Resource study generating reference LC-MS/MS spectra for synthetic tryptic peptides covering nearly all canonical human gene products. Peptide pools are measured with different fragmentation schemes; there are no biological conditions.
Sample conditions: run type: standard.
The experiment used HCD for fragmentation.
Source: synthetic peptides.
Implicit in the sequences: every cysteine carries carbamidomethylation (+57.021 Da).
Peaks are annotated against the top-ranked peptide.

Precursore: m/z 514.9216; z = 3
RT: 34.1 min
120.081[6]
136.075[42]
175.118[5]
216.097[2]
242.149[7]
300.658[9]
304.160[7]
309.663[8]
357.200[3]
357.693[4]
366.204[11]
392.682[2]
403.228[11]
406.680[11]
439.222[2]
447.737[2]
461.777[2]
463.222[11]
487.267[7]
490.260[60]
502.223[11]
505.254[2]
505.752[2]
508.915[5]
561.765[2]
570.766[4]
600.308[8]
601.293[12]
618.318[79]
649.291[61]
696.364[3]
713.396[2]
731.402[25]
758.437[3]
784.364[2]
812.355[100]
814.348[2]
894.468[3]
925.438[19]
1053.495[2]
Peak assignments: 175.118: y1 +R, 304.160: y2 +E, 403.228: y3 +V, 490.260: y4 +S, 618.318: y5 +Q, 309.663: y5 2+, 731.402: y6 +L, 366.204: y6 2+, 894.468: y7 +Y, 447.737: y7 2+, 502.223: b4, 649.291: b5 +F, 812.355: b6 +Y, 406.680: b6 2+, 925.438: b7 +L, 463.222: b7 2+, 1053.495: b8 +Q, 570.766: b9 2+ +S, 600.308: y5-H2O, 601.293: y5-NH3, 300.658: y5-H2O 2+, 713.396: y6-H2O, 357.200: y6-H2O 2+, 357.693: y6-NH3 2+, 439.222: y7-NH3 2+, 561.765: b9-H2O 2+, 784.364: a6, 508.915: prec-H2O 3+, 216.097: int(QS), 242.149: int(LQ), 120.081: immonium F, 136.075: immonium Y
Match: RETDFYLQSVER 99%
Mods: none
Precursor error: -2.9 ppm
Intensity explained: 96%
Order taken from the database: R1-D4